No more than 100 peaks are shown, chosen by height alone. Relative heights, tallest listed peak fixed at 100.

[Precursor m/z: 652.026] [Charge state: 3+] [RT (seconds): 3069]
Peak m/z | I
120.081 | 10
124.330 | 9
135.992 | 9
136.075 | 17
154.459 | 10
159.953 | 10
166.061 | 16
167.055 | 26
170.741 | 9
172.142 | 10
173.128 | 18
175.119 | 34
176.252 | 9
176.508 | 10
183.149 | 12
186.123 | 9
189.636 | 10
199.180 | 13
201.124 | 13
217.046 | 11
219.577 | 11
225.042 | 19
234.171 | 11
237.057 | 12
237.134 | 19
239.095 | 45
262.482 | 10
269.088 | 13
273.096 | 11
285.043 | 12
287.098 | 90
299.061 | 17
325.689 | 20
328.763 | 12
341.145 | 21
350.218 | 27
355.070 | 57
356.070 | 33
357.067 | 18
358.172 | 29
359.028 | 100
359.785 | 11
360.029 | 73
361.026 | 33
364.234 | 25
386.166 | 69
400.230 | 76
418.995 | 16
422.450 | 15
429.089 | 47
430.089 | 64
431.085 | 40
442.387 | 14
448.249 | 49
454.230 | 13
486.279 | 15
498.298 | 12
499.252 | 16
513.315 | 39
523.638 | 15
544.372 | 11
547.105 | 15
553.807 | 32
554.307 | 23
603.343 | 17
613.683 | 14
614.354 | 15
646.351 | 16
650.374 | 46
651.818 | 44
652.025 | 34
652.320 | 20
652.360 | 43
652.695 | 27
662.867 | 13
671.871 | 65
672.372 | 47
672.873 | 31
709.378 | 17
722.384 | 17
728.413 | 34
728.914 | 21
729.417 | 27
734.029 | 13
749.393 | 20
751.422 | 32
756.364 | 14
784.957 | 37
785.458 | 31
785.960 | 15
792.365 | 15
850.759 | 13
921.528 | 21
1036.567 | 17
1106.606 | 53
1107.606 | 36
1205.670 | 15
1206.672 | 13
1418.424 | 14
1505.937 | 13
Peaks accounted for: 175.119 = y1, 400.230 = y4, 513.315 = y5, 650.374 = y6, 325.689 = y6^2, 751.422 = y7, 921.528 = y9, 1106.606 = y11, 553.807 = y11^2, 1205.670 = y12, 603.343 = y12^2, 671.871 = y13^2, 728.413 = y14^2, 784.957 = y15^2, 613.683 = y18^3, 287.098 = b3, 386.166 = b4, 499.252 = b5, 749.393 = b7, 662.867 = y13-18^2, 269.088 = b3-18, 358.172 = a4, 646.351 = precursor-17^3, 652.025 = precursor^3, 350.218 = internal IHV, 364.234 = internal IIH, 554.307 = y11^2 isotope, 652.360 = precursor^3 isotope, 652.695 = precursor^3 2nd isotope, 672.372 = y13^2 isotope, 672.873 = y13^2 2nd isotope, 728.914 = y14^2 isotope, 729.417 = y14^2 2nd isotope, 785.458 = y15^2 isotope, 785.960 = y15^2 2nd isotope, 1107.606 = y11 isotope, 1206.672 = y12 isotope
Peptide call: DGNVIIHVANGITHIGPAR
Posterior probability: 99%
Runners-up: none
Calculated monoisotopic mass: 1953.0544 Da
Intensity explained: 48%
Backbone bonds with an ion: 13 of 18

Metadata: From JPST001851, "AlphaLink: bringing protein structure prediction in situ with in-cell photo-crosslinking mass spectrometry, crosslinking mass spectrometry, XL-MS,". Derived from Escherichia coli. Escherichia coli K12 cells were grown with the photo-reactive amino acid photo-leucine and UV crosslinked in vivo; the membrane fraction was digested and crosslinked peptides enriched by strong cation exchange and size-exclusion chromatography. The crosslinks serve as distance restraints for AlphaLink, a modified AlphaFold2 that integrates experimental contacts into structure prediction. Experimental condition: run type: fraction series; strain: K12; material: cells; treatment: photo-leucine labelling and in-cell UV crosslinking; dose: 0.75 mM photo-leucine; time: 22 h growth; medium: M9 minimal medium with 0.2% glucose; extract: membrane fraction, crosslinked peptides enriched by SCX and SEC; fraction: SCX20_SEC10. The peptides come from proteins digested with trypsin. The mass spectrometer was Orbitrap Fusion Lumos.